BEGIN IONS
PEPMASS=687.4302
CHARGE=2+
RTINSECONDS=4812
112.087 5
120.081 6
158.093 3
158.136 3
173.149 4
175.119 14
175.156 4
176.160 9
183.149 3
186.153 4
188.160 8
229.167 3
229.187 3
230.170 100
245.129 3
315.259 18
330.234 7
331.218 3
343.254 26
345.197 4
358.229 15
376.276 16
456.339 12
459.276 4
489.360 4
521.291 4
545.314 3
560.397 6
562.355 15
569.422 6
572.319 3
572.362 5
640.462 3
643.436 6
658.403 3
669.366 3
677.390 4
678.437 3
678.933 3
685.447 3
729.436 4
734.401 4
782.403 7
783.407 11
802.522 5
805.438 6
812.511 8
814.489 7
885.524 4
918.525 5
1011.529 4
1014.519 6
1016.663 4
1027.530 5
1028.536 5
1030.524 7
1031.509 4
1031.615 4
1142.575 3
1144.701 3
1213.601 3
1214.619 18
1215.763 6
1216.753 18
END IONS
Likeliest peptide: (tmt)-IIIAGN(deam)WK(tmt) - 99%
Formula: C60[13C]8H110N12[15N]2O15; Bond coverage: 7 of 7; Order not fixed by the main ion series: none
Marked peaks: 376.276 (y1), 562.355 (y2), 677.390 (y3), 734.401 (y4), 805.438 (y5), 918.525 (y6), 1031.615 (y7), 343.254 (b1), 456.339 (b2), 569.422 (b3), 640.462 (b4), 812.511 (b6), 315.259 (a1), 230.170 (tag ion)

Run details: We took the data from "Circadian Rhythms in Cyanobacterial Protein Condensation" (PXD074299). The sample under study is from Synechococcus elongatus PCC 7942 = FACHB-805. Experimental condition: strain: PCC 7942; time: dusk; extract: insoluble pellet fraction. The proteins had been digested by trypsin. How were the spectra acquired? On Orbitrap Fusion Lumos, using HCD.